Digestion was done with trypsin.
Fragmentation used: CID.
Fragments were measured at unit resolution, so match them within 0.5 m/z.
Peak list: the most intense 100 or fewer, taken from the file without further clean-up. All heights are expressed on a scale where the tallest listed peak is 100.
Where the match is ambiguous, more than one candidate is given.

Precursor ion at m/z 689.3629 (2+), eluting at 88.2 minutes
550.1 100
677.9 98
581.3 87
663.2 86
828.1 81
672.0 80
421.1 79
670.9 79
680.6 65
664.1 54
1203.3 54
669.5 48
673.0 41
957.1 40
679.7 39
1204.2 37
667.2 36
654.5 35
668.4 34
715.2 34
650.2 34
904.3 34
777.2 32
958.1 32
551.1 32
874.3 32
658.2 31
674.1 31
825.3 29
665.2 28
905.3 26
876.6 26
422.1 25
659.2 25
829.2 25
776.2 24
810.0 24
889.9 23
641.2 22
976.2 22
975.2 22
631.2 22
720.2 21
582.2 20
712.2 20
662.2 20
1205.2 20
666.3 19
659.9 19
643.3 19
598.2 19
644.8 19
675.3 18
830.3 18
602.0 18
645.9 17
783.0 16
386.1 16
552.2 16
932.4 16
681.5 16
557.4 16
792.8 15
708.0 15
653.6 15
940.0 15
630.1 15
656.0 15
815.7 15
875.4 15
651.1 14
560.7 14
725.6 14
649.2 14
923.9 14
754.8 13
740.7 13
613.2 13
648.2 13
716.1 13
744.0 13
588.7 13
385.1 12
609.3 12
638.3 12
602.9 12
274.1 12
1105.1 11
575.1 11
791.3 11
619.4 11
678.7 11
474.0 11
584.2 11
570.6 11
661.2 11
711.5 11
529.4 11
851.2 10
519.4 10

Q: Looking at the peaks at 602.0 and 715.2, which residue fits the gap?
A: Observed difference: 113.2. Matching residue: leucine or isoleucine (L/I). Residue mass: 113.1.

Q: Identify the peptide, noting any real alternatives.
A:
1. DTWAQLLEFVR	firm

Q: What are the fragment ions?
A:
mz,ion
274.1,y2 +VR
421.1,y3 +F
550.1,y4 +E
663.2,y5 +L
776.2,y6 +L
904.3,y7 +Q
975.2,y8 +A
581.3,y9^2+ +W
474.0,b4
602.0,b5 +Q
715.2,b6 +L
828.1,b7 +L
957.1,b8 +E
1203.3,b10 +FV
385.1,b3-H2O
422.1,y3 M+1
551.1,y4 M+1
716.1,b6 M+1
829.2,b7 M+1
1204.2,b10 M+1

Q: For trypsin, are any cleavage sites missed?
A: None.

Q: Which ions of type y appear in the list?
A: y2, y3, y4, y5, y6, y7, y8 and y9.

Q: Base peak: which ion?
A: What appears at m/z 550.1 is y4, namely the last 4 residues (EFVR), charge 1+.

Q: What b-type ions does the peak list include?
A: b4, b5, b6, b7, b8 and b10.